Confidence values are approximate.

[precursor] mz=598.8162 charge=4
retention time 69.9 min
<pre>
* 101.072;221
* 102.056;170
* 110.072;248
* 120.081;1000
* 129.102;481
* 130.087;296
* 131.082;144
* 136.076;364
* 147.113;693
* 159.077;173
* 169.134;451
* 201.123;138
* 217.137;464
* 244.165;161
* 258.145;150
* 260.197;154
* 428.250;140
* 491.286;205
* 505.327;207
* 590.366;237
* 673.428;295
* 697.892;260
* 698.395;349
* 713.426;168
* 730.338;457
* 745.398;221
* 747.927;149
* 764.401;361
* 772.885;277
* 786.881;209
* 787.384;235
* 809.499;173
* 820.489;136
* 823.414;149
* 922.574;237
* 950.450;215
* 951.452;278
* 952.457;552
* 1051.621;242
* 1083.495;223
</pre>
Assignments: 101.072 [immonium Q]; 102.056 [immonium E]; 120.081 [immonium F]; 129.102 [y1-H2O]; 130.087 [y1-NH3]; 131.082 [a2]; 147.113 [y1]; 159.077 [b2]; 260.197 [y2]; 673.428 [y6]; 730.338 [b13²⁺]; 745.398 [y19³⁺]; 764.401 [y20³⁺]; 786.881 [b14²⁺]; 787.384 [b14²⁺ M+1]; 820.489 [y7]
Suggested sequence: TGSERVAQQCRENIFAIQTLK
Posterior probability: 0.90
Modified residues: none | Chemical formula: C101H170N32O33S | Protein match: Epsin-2 (Epn2, Q8CHU3) | Organism: Mus musculus | Precursor neutral mass: 2391.236 Da | Order taken from the database: S3-N13, A16-T19

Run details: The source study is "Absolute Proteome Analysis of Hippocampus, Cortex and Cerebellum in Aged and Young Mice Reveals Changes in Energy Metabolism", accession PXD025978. Taxonomy: Mus musculus. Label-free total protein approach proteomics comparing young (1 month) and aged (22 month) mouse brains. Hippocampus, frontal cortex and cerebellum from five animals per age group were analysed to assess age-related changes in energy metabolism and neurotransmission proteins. The sample: strain: C57BL/10J; extract: SDS lysate, MED FASP LysC and trypsin digest. The digesting enzyme was trypsin. Data were collected with HCD fragmentation on Q Exactive HF.